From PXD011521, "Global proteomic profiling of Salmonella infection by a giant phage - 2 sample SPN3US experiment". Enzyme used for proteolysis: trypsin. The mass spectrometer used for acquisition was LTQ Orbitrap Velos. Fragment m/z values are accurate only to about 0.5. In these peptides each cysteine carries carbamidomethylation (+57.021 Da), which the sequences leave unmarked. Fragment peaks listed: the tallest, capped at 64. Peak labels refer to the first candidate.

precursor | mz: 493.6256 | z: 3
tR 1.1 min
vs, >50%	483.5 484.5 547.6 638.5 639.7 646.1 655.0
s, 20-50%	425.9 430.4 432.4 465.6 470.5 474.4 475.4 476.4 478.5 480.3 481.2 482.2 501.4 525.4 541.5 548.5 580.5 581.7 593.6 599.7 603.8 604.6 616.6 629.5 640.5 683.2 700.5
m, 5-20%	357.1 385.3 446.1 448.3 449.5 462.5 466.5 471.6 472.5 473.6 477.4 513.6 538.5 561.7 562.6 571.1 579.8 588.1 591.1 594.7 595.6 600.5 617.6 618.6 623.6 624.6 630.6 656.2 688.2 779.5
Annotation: [(425.9, "b10²⁺"), (430.4, "y4"), (501.4, "y5"), (525.4, "b12²⁺"), (541.5, "y11²⁺"), (581.7, "b13²⁺"), (591.1, "y12²⁺"), (629.5, "y6"), (638.5, "b14²⁺"), (655.0, "y14²⁺"), (700.5, "y7"), (779.5, "b9")]
Candidates:
- AVGAVNGPIAQAILGK [99%]
Modified residues: none; Elemental formula: C66H115N19O19; Intensity explained: 23%; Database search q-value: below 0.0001; Order not shown by the fragments: A1-V2, G3-A4, N6-I9, G15-K16